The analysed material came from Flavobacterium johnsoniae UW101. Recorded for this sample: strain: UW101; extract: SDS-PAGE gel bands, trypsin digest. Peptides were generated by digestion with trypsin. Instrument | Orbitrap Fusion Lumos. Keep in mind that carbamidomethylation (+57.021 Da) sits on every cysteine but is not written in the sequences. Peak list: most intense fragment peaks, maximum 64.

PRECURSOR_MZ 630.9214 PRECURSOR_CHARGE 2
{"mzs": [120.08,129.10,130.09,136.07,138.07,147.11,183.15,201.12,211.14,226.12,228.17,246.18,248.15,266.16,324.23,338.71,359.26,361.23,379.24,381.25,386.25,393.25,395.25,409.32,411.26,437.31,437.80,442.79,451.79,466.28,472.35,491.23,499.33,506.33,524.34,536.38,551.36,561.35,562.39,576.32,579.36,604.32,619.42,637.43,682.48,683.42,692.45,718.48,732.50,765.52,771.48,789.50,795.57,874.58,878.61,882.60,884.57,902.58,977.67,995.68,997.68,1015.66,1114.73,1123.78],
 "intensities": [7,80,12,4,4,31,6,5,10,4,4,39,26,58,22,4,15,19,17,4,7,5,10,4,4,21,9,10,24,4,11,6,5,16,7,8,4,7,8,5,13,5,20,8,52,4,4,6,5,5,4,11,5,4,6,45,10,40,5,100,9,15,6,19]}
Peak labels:
- 147.11: y1
- 246.18: y2
- 359.26: y3
- 472.35: y4
- 682.48: y6
- 795.57: y7
- 882.60: y8
- 995.68: y9
- 1123.78: y10
- 562.39: y10(2+)
- 266.16: b2
- 379.24: b3
- 466.28: b4
- 579.36: b5
- 338.71: b6(2+)
- 789.50: b7
- 395.25: b7(2+)
- 902.58: b8
- 451.79: b8(2+)
- 1015.66: b9
- 1114.73: b10
- 129.10: y1-H2O
- 130.09: y1-NH3
- 228.17: y2-H2O
- 977.67: y9-H2O
- 248.15: b2-H2O
- 361.23: b3-H2O
- 561.35: b5-H2O
- 771.48: b7-H2O
- 386.25: b7-H2O(2+)
- 884.57: b8-H2O
- 442.79: b8-H2O(2+)
- 499.33: b9-H2O(2+)
- 551.36: a5
- 874.58: a8
- 183.15: internal IP-CO
- 201.12: internal IS
- 211.14: internal IP
- 324.23: internal IPL
- 411.26: internal ISIP
- 437.31: internal IPLL
- 536.38: internal PLLIV
Sequence: HKISIPLLIVK
Posterior probability: 99%
Other candidates: n/a
Modified residues: none; Precursor error: -3.7 ppm; Share of listed intensity explained: 84%; Bond coverage: 10 of 10; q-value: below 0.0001; Source protein: Divalent metal cation transporter MntH (mntH, A5FLF3); Protein positions: 612-622; Observed mass: 1259.828 Da; Order not fixed by the main ion series: none